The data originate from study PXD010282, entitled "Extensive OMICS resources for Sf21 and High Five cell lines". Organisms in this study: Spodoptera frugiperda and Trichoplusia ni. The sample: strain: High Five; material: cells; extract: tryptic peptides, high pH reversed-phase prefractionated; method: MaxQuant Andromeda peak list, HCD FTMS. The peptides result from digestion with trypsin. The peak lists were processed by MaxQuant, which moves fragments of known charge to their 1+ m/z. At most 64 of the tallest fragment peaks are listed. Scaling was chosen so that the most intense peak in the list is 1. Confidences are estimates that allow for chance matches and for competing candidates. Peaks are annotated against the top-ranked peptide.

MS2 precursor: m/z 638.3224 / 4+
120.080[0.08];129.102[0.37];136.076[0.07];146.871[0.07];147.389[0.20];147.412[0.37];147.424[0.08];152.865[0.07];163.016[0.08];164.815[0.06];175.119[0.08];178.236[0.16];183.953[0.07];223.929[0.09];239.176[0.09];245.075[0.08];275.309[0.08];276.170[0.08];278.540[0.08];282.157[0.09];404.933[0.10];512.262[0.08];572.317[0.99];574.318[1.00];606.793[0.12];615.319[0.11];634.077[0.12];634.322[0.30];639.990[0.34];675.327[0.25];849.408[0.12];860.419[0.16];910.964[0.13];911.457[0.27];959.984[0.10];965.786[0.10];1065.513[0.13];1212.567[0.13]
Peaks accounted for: y1 +R 175.119 | y7 849.408 | y9 +SE 1065.513 | y10 +F 1212.567 | y10++ 606.793 | y11++ +H 675.327 | y15++ 860.419 | y16++ +T 910.964 | y17+++ +P 639.990 | b2 +ED 245.075 | b5-H2O 615.319 | p-NH3++++ 634.077 | imm F 120.080
Putative peptide: EDFKLPTGTVLHFSEGTEQMKR
P(correct): 0.90
Modifications: none; Theoretical neutral mass: 2549.2584 Da; Matched intensity: 26%; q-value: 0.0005; Observed mass: 2549.260 Da; Order taken from the database: E1-D2, F3-L5, G8-L11, S14-E15, G16-K21